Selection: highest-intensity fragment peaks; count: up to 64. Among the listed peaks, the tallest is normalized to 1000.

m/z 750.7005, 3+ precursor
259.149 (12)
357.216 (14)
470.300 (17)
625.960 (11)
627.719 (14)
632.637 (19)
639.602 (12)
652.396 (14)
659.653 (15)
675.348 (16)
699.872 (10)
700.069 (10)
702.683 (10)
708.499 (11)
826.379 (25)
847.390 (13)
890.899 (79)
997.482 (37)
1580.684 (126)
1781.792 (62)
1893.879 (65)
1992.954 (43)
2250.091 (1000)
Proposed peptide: SGLVLSLPHGYDGQGPEHSSGR
Conf.: 0.90
Calculated monoisotopic mass: 2249.0825 Da
Error: -1.3 ppm
Share of listed intensity explained: 86%
Observed mass: 2249.080 Da
Residues the ladder does not order: S1-G2, P8-Q14, G15-R22
Interpreted peaks: 826.379 y(8), 1580.684 y(15), 847.390 y(16)^2+, 890.899 y(17)^2+, 1893.879 y(18), 1992.954 y(19), 702.683 y(20)^3+, 357.216 b(4), 470.300 b(5), 652.396 b(7)-H2O, 2250.091 precursor

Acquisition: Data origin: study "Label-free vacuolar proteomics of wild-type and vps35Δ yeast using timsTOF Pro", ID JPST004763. Organism: Saccharomyces cerevisiae. Conditions of this sample: strain: BY4741; material: isolated vacuoles; genotype: wild type; time: stationary phase. Digestion protease: trypsin. The spectra were recorded on timsTOF Pro.